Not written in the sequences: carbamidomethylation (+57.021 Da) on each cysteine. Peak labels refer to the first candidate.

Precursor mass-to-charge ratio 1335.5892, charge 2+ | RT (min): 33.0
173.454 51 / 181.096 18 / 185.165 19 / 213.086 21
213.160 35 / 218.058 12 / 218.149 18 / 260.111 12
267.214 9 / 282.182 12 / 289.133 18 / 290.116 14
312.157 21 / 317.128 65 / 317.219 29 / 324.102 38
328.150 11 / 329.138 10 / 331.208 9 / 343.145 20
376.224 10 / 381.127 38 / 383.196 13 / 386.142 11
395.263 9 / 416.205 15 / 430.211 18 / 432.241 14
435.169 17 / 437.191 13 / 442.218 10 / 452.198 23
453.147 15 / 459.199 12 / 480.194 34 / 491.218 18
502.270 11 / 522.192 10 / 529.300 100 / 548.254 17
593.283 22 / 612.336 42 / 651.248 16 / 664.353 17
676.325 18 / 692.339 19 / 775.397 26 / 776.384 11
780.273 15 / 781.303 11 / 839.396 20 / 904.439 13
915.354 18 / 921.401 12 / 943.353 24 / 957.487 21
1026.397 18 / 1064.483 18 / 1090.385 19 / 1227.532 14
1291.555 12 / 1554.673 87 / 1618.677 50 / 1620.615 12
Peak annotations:
ion	m/z
y2 +AK	218.149
y3 +V	317.219
y4 +D	432.241
y5 +P	529.300
y6 +M[Oxidation]	676.325
y7 +Y	839.396
y10 +YCE	1291.555
y13 +PTE	1618.677
b2 +VL	213.160
b3 +Y	376.224
b5 +CG	593.283
b6 +V	692.339
y6-64	612.336
y7-64	775.397
y8-64	904.439
y10-64	1227.532
y13-64	1554.673
b8-18	921.401
a2	185.165
a6	664.353
internal PDV	312.157
internal CGV	317.128
internal PTE	328.150
internal EYC	453.147
internal YCGV	480.194
internal PTEY	491.218
internal PTEYC	651.248
Proposed sequence: VLYCGVCSLPTEYCEYM[Oxidation]PDVAK
Probability: 0.99
Also possible: -
Molecular formula: C116H176N26O38S4
Theoretical neutral mass: 2669.1522 Da
Error: +4.4 ppm
Intensity explained: 55%
Backbone bonds with an ion: 12 of 21
Protein match: Density-regulated protein (Denr, Q9CQJ6)
Residues: 31-52
Taxon: Mus musculus
Precursor neutral mass: 2669.164 Da
Order not fixed by the main ion series: V1-L2, C4-G5, C7-L9, P10-E12, Y13-E15, A21-K22

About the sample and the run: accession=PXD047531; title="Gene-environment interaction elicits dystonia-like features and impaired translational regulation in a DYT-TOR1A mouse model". The specimen is from Mus musculus. The sample: material: cerebral cortex; treatment: naive (no nerve injury); fraction: 5. Cleaved with trypsin. Note that the data were acquired on Orbitrap Fusion with HCD fragmentation.